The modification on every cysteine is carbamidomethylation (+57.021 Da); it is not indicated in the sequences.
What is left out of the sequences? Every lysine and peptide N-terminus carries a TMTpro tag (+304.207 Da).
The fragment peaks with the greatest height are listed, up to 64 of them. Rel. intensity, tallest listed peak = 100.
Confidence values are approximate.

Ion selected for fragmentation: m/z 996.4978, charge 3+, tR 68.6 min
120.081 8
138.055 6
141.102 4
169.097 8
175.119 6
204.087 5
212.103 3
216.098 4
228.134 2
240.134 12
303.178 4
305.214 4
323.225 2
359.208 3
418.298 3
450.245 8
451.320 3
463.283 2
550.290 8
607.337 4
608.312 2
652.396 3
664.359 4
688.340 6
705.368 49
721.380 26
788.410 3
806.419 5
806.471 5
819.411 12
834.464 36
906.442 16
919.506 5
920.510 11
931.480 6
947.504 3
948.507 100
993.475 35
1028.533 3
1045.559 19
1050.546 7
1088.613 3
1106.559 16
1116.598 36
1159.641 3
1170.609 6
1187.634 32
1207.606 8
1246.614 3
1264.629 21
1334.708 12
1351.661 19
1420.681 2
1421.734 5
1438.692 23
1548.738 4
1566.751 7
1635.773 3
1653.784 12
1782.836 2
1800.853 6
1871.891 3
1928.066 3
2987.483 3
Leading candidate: GTGSGGLNPAAFSQSSGTLSSNPGTFQR
Confidence: almost certain
Other candidates: -
PTMs: only the fixed ones; Formula: C120[13C]7H200N36[15N]2O45; Theoretical neutral mass: 2986.4705 Da; Error: +0.3 ppm; Share of listed intensity explained: 91%; Bonds covered: 24 of 27; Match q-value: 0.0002; Protein match: Decreased expression in renal and prostate cancer protein (Derpc, B2RYL1); Position in protein: 369-396; Taxon: Rattus norvegicus
Assignments: y1 at 175.119 | y2 at 303.178 | y3 at 450.245 | y5 at 608.312 | y6 at 705.368 | y7 at 819.411 | y8 at 906.442 | y9 at 993.475 | y10 at 1106.559 | y11 at 1207.606 | y12 at 1264.629 | y13 at 1351.661 | y14 at 1438.692 | y15 at 1566.751 | y16 at 1653.784 | y17 at 1800.853 | y18 at 1871.891 | b2 at 463.283 | b4 at 607.337 | b5 at 664.359 | b6 at 721.380 | b7 at 834.464 | b8 at 948.507 | b9 at 1045.559 | b10 at 1116.598 | b11 at 1187.634 | b12 at 1334.708 | b13 at 1421.734 | y6-NH3 at 688.340 | y12-H2O at 1246.614 | y14-H2O at 1420.681 | y15-H2O at 1548.738 | y16-H2O at 1635.773 | y17-H2O at 1782.836 | b8-NH3 at 931.480 | b9-NH3 at 1028.533 | b11-NH3 at 1170.609 | a7 at 806.471 | a8 at 920.510 | a11 at 1159.641 | parent at 2987.483 | PA-CO internal at 141.102 | PA internal at 169.097 | NP internal at 212.103 | SQ internal at 216.098 | LN internal at 228.134 | PAA internal at 240.134 | F immonium at 120.081 | whole tag at 305.214

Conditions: Organism of origin: Rattus norvegicus. Sample details: material: hippocampus; time: aged (70 weeks old at start); tmt mix: ethanol gavage and water gavage rats; fraction: 4. The sample was digested using trypsin. Instrument of acquisition: Q Exactive HF.